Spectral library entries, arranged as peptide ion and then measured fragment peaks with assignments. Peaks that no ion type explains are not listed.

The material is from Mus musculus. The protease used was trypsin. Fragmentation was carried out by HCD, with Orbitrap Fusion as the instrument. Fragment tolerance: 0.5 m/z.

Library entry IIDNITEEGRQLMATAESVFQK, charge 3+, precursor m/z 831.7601
147.1 7 y1
199.2 40 a2
227.2 18 b2
422.3 10 y3
456.3 16 b4
541.3 6 a5
569.3 9 b5
608.3 8 y5
635.5 16 b11 2+
737.3 8 y6
783.6 14 y14 2+
793.1 7 b14 2+
808.4 9 y7
826.0 10 p-H2O 3+
848.1 11 y15 2+
909.5 11 y8
912.3 12 y16 2+
963.1 78 y17 2+
980.5 19 y9
1019.8 13 y18 2+
1076.8 21 y19 2+
1134.3 100 y20 2+
1190.8 11 y21 2+
Estimated confidence: 99%

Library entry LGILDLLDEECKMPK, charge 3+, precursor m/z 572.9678
129.1 30 y1-H2O
143.1 55 a2
171.1 50 b2
199.2 34 b4 2+
227.1 20 y2-NH3
244.2 56 y2
284.1 39 b3
375.1 22 y3
490.4 21 y8 2+
512.3 26 b5
516.2 17 y13 3+
546.9 23 y9 2+
603.2 41 y10 2+
606.4 19 y5
660.8 100 y11 2+
717.6 100 y12 2+
718.3 36 y6-NH3
802.5 61 y14 2+
864.3 29 y7
979.4 87 y8
980.4 62 y8 iso1
1092.5 68 y9
1093.4 32 y9 iso1
1205.5 26 y10
1320.7 22 y11
1321.6 21 y11 iso1
Estimated confidence: 99%

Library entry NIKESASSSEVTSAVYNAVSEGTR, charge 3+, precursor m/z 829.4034
136.1 24 imm(Y)
175.3 21 y1
200.2 36 a2
228.2 23 b2
333.3 19 y3
517.5 28 b10 2+
549.3 53 y5
566.7 21 b11 2+
617.4 23 b12 2+
643.5 23 b6
648.4 33 y6
719.4 27 y7
823.6 24 p-H2O 3+
833.4 47 y8
834.5 25 y8 iso1
920.1 30 b18 2+
996.5 100 y9
997.5 56 y9 iso1
1033.5 31 b10
1095.5 58 y10
1096.6 36 y10 iso1
1166.6 29 y11
1253.6 23 y12
Estimated confidence: 99%